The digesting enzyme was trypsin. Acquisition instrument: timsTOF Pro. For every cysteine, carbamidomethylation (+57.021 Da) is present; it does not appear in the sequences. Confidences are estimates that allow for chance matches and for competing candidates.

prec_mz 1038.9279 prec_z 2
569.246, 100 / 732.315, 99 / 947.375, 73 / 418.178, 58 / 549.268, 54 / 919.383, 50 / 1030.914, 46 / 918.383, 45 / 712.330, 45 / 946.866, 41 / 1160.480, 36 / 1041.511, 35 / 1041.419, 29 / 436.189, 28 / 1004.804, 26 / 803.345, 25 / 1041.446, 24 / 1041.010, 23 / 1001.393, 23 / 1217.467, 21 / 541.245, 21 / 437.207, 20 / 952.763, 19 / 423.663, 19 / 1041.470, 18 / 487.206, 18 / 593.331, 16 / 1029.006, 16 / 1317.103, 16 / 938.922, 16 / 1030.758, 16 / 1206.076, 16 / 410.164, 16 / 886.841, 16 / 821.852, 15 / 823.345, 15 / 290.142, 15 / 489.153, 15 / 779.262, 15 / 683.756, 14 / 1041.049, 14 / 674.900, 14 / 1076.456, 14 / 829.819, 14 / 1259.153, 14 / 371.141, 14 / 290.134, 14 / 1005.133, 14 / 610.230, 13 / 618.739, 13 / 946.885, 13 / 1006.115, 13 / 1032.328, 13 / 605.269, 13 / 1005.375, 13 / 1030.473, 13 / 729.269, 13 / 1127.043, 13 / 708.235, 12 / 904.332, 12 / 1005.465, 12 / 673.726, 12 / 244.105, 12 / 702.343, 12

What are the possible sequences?
AISCHYADSACEYIECK [99%]

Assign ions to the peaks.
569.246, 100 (b5+) / 732.315, 99 (b6+) / 947.375, 73 (y15++ isotope) / 418.178, 58 (y3-H2O+) / 549.268, 54 (y4+) / 919.383, 50 (b8+ isotope) / 1030.914, 46 (?) / 918.383, 45 (b8+) / 712.330, 45 (y5+) / 946.866, 41 (y15++) / 1160.480, 36 (?) / 1041.511, 35 (?) / 1041.419, 29 (?) / 436.189, 28 (y3+) / 1004.804, 26 (?) / 803.345, 25 (b7+) / 1041.446, 24 (?) / 1041.010, 23 (?) / 1001.393, 23 (y7+) / 1217.467, 21 (?) / 541.245, 21 (?) / 437.207, 20 (?) / 952.763, 19 (?) / 423.663, 19 (?) / 1041.470, 18 (?) / 487.206, 18 (?) / 593.331, 16 (?) / 1029.006, 16 (?) / 1317.103, 16 (?) / 938.922, 16 (?) / 1030.758, 16 (?) / 1206.076, 16 (?) / 410.164, 16 (?) / 886.841, 16 (?) / 821.852, 15 (?) / 823.345, 15 (y13++) / 290.142, 15 (?) / 489.153, 15 (?) / 779.262, 15 (?) / 683.756, 14 (?) / 1041.049, 14 (?) / 674.900, 14 (?) / 1076.456, 14 (b10+) / 829.819, 14 (?) / 1259.153, 14 (?) / 371.141, 14 (?) / 290.134, 14 (?) / 1005.133, 14 (?) / 610.230, 13 (?) / 618.739, 13 (b11++) / 946.885, 13 (?) / 1006.115, 13 (?) / 1032.328, 13 (?) / 605.269, 13 (?) / 1005.375, 13 (?) / 1030.473, 13 (?) / 729.269, 13 (?) / 1127.043, 13 (?) / 708.235, 12 (?) / 904.332, 12 (?) / 1005.465, 12 (?) / 673.726, 12 (?) / 244.105, 12 (?) / 702.343, 12 (?)

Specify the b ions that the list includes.
b5, b6, b7, b8, b10 and b11.

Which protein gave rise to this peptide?
phytanoyl-CoA dioxygenase (XAT740_LOCUS27169, A0A815B7Y4, Adineta ricciae), residues 274 to 290; it is shared, with other genes numbering 1.

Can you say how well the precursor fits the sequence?
Error in ppm: +1.2 (calculated m/z 1038.9266).

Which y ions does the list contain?
y3, y4, y5, y7, y13 and y15.